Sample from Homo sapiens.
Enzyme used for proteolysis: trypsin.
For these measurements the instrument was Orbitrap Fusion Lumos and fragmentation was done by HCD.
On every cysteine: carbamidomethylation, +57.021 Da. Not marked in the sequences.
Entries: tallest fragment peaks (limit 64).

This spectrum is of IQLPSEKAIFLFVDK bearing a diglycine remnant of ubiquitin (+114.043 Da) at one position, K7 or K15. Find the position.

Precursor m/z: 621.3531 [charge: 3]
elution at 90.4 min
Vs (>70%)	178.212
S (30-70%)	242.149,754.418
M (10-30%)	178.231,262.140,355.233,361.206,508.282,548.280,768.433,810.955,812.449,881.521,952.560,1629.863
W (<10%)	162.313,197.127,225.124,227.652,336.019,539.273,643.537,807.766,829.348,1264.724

Result: site K7, IQLPSEK(gg)AIFLFVDK. The modification must be on K7, not on K15, to fit y2 at 262.140, y6 at 768.433 and y8 at 952.560.

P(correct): 99%
Fragment ions: b2 (242.15), y12^2 (754.42), y8 (952.56), y6 (768.43), y13^2 (810.96), y2 (262.14), y3 (361.21), b3 (355.23), y4 (508.28), y7 (881.52), b2-17 (225.12)